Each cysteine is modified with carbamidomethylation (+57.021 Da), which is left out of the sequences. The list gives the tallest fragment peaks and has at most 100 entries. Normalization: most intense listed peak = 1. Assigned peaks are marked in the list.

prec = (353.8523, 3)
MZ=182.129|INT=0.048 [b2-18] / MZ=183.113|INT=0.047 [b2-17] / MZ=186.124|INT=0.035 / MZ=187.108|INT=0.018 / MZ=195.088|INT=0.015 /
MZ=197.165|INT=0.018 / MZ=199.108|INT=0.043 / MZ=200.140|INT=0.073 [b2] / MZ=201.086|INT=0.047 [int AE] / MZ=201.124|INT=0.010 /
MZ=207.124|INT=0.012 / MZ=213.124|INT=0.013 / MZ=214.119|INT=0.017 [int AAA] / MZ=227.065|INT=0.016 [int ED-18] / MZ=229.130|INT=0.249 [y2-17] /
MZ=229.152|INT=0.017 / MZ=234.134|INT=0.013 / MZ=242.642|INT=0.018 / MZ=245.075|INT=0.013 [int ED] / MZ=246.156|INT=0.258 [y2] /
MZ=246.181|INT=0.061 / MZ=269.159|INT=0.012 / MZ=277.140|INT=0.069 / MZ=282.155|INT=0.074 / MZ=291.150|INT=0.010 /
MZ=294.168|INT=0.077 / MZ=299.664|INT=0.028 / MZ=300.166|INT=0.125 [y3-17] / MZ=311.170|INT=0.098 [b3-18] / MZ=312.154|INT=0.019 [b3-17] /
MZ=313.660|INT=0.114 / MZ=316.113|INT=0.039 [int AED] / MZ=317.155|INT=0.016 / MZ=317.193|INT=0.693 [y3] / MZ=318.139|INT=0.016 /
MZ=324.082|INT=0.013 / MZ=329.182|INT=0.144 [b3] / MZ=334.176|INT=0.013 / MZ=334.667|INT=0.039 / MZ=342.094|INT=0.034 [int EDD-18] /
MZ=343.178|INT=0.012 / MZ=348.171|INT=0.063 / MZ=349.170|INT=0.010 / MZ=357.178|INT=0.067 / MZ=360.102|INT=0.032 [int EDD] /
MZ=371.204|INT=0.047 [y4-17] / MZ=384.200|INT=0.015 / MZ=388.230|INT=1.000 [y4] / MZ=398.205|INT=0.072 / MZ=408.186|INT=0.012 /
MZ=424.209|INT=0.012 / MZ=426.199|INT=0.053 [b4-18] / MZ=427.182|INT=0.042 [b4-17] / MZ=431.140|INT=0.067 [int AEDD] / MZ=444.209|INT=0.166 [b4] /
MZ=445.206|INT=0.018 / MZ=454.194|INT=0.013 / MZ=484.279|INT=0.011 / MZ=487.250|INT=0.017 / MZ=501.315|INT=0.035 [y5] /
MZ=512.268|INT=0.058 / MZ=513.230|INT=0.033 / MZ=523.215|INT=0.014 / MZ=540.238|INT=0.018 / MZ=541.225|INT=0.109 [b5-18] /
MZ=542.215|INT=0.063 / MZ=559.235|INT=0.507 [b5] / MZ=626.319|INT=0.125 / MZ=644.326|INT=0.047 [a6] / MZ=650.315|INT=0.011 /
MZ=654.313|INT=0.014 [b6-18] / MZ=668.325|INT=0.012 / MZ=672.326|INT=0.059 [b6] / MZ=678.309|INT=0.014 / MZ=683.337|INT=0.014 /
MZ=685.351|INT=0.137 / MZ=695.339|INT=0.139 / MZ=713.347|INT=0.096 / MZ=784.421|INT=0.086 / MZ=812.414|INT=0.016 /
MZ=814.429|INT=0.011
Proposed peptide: KAEDDIAAAR
P(correct): 0.99
Alternative assignments: n/a
Elemental formula: C43H74N14O17
Share of listed intensity explained: 68%
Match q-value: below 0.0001
Precursor neutral mass: 1058.535 Da
Order taken from the database: K1-A2, A9-R10

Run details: Origin (species): Leishmania mexicana MHOM/GT/2001/U1103. Experimental condition: strain: MHOM/GT/2001/U1103 Cas9 T7; material: flagellar skeletons (axonemes) of promastigotes; genotype: parental (Cas9 T7); extract: detergent- and salt-insoluble flagellar skeleton fraction. Digested with trypsin. Instrument = Q Exactive; fragmentation = HCD.